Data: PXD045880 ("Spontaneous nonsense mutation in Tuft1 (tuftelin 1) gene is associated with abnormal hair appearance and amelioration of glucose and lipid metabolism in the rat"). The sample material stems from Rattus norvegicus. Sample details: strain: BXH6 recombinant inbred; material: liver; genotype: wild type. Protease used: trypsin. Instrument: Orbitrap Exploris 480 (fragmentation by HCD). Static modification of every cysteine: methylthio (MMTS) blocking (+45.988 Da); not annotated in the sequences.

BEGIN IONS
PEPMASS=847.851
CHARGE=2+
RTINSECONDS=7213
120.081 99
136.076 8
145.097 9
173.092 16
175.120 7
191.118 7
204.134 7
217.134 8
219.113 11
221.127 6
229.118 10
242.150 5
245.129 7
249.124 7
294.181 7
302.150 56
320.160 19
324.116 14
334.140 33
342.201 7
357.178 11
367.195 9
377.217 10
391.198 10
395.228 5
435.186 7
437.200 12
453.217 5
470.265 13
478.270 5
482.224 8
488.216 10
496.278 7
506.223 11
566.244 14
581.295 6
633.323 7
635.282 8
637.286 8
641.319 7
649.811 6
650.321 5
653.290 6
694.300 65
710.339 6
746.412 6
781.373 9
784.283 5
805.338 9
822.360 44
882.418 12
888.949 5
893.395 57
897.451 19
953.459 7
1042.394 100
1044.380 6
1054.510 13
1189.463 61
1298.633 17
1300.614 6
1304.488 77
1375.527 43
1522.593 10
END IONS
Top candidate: ATFADFCAQGAEICR, probability 99%
PTMs: only the fixed ones | Molecular formula: C70H107N19O22S4 | Intensity explained: 76% | Backbone bonds with an ion: 13 of 14 | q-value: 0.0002 | Protein match: Peroxisomal acyl-coenzyme A oxidase 2 (Acox2, P97562) | Species: Rattus norvegicus | Order taken from the database: A1-T2
Assignments: 120.08 is immonium F, 145.10 is a2, 173.09 is b2, 175.12 is y1, 191.12 is int(FA-CO), 219.11 is int(FA), 221.13 is int(TF-CO), 249.12 is int(TF), 302.15 is b3-H2O, 320.16 is b3, 324.12 is y2, 334.14 is int(FAD), 391.20 is b4, 435.19 is int(TFAD), 437.20 is y3, 488.22 is b5-H2O, 506.22 is b5, 566.24 is y4, 635.28 is b6-H2O, 637.29 is y5, 653.29 is b6, 694.30 is y6, 784.28 is b7-H2O, 805.34 is y7-NH3, 822.36 is y7, 893.40 is y8, 1042.39 is y9, 1189.46 is y10, 1304.49 is y11, 1375.53 is y12, 1522.59 is y13